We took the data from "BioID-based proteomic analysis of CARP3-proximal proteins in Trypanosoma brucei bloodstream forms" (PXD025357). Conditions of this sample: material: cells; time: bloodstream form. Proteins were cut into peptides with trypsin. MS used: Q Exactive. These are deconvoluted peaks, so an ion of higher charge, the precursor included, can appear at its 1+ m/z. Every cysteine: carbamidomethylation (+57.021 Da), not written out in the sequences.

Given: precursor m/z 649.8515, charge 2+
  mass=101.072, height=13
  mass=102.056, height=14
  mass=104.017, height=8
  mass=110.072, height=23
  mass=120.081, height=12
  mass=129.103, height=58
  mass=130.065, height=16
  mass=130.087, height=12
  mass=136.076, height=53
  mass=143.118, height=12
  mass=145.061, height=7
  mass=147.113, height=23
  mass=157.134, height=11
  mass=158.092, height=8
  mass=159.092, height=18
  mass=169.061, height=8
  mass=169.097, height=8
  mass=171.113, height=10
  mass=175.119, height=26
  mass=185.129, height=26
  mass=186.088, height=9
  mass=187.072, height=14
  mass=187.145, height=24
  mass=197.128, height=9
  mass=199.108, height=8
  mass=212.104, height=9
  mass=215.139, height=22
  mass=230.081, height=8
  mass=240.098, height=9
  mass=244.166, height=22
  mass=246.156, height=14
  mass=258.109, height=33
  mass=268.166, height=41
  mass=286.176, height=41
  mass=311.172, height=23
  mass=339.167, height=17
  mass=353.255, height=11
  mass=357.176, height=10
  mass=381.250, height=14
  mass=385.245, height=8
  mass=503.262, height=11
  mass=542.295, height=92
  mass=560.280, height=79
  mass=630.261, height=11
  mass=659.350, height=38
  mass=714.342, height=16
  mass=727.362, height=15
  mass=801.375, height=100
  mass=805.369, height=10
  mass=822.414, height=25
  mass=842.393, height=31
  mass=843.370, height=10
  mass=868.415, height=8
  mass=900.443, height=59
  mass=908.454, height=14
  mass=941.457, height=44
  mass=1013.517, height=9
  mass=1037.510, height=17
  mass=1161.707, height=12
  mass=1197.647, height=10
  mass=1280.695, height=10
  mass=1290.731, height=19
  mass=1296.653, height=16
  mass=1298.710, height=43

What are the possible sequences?
LATLVSGDPSNPK
Estimated probability: 0.99

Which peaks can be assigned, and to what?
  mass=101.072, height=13 ?
  mass=102.056, height=14 ?
  mass=104.017, height=8 ?
  mass=110.072, height=23 ?
  mass=120.081, height=12 ?
  mass=129.103, height=58 y1-H2O
  mass=130.065, height=16 ?
  mass=130.087, height=12 y1-NH3
  mass=136.076, height=53 ?
  mass=143.118, height=12 ?
  mass=145.061, height=7 ?
  mass=147.113, height=23 y1
  mass=157.134, height=11 a2
  mass=158.092, height=8 ?
  mass=159.092, height=18 ?
  mass=169.061, height=8 ?
  mass=169.097, height=8 ?
  mass=171.113, height=10 ?
  mass=175.119, height=26 ?
  mass=185.129, height=26 b2
  mass=186.088, height=9 ?
  mass=187.072, height=14 ?
  mass=187.145, height=24 ?
  mass=197.128, height=9 ?
  mass=199.108, height=8 ?
  mass=212.104, height=9 ?
  mass=215.139, height=22 ?
  mass=230.081, height=8 ?
  mass=240.098, height=9 ?
  mass=244.166, height=22 y2
  mass=246.156, height=14 ?
  mass=258.109, height=33 ?
  mass=268.166, height=41 b3-H2O
  mass=286.176, height=41 b3
  mass=311.172, height=23 ?
  mass=339.167, height=17 ?
  mass=353.255, height=11 ?
  mass=357.176, height=10 ?
  mass=381.250, height=14 b4-H2O
  mass=385.245, height=8 internal-ATLV
  mass=503.262, height=11 ?
  mass=542.295, height=92 y5
  mass=560.280, height=79 ?
  mass=630.261, height=11 ?
  mass=659.350, height=38 ?
  mass=714.342, height=16 y7
  mass=727.362, height=15 ?
  mass=801.375, height=100 y8
  mass=805.369, height=10 ?
  mass=822.414, height=25 ?
  mass=842.393, height=31 ?
  mass=843.370, height=10 ?
  mass=868.415, height=8 ?
  mass=900.443, height=59 y9
  mass=908.454, height=14 ?
  mass=941.457, height=44 ?
  mass=1013.517, height=9 ?
  mass=1037.510, height=17 ?
  mass=1161.707, height=12 ?
  mass=1197.647, height=10 ?
  mass=1280.695, height=10 ?
  mass=1290.731, height=19 ?
  mass=1296.653, height=16 ?
  mass=1298.710, height=43 ?

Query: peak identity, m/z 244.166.
m/z 244.166 corresponds to y2, i.e. the last 2 residues (PK), charge 1+.

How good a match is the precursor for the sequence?
The computed m/z is 649.8512; the error is therefore +0.5 ppm.

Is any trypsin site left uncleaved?
The peptide contains none.

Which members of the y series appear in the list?
y1, y2, y5, y7, y8 and y9.